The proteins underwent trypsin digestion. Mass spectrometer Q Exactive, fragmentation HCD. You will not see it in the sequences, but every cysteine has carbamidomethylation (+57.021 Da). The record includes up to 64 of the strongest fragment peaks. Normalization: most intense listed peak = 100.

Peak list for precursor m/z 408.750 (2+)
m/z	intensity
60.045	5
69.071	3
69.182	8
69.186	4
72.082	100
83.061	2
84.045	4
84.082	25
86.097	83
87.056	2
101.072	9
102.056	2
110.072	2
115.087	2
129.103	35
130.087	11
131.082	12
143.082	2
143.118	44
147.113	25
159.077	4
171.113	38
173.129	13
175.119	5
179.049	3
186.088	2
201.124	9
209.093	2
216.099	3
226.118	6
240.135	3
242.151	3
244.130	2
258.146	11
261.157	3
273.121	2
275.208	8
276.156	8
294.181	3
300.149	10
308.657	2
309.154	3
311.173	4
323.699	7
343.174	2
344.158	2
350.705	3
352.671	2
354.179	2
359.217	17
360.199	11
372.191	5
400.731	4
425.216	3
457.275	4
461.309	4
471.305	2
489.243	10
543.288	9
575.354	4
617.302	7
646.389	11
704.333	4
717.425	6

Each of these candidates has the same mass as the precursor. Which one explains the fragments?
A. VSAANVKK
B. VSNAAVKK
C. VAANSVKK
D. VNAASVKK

Candidate C.

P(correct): 99%
Fragment ions:
| m/z | ion |
|---|---|
| 72.082 | imm(V) |
| 143.118 | a2 |
| 171.113 | b2 |
| 129.103 | y1-H2O |
| 84.082 | imm(K-NH3) |
| 147.113 | y1 |
| 359.217 | y7^2 |
| 130.087 | y1-NH3 |
| 646.389 | y6 |
| 275.208 | y2 |
| 323.699 | y6^2 |
| 717.425 | y7 |
| 60.045 | imm(S) |
| 372.191 | ANSV internal |
| 461.309 | y4 |
| 575.354 | y5 |
| 350.705 | y7-NH3^2 |
| 242.151 | b3 |
| 425.216 | b5-H2O |
| 344.158 | AANS internal |
| 273.121 | ANS internal |
| 143.082 | AA internal |
| 186.088 | AN internal |
| 115.087 | AA-CO internal |
| 87.056 | imm(N) |